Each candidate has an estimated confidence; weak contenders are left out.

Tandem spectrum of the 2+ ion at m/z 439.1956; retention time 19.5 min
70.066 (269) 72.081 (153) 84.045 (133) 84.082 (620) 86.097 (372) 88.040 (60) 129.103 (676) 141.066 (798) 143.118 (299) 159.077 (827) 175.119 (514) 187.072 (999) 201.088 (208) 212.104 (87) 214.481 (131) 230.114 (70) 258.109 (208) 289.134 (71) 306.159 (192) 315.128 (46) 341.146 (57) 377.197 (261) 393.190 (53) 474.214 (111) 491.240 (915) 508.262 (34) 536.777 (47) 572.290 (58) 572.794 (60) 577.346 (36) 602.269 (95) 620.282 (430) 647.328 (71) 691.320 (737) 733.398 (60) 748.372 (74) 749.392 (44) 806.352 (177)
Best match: ADAENAMR
Conf.: very high
PTMs: none
Calculated mass: 876.3760 Da
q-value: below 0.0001
Observed mass: 876.377 Da
Peak annotations:
m/z 187.072: b2
m/z 491.240: y4
m/z 159.077: a2
m/z 691.320: y6
m/z 175.119: y1
m/z 620.282: y5
m/z 377.197: y3
m/z 201.088: AE internal
m/z 258.109: b3
m/z 306.159: y2
m/z 806.352: y7
m/z 84.045: imm. E-H2O
m/z 474.214: y4-NH3
m/z 602.269: y5-H2O
m/z 289.134: y2-NH3
m/z 230.114: a3
m/z 88.040: imm. D
m/z 315.128: AEN internal

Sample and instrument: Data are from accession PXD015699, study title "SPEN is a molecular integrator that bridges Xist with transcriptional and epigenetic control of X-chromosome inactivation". The sample analysed here came from Mus musculus. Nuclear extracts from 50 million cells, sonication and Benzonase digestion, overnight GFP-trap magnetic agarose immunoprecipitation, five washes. Protein cleavage by trypsin. Acquired on Q Exactive HF-X with HCD.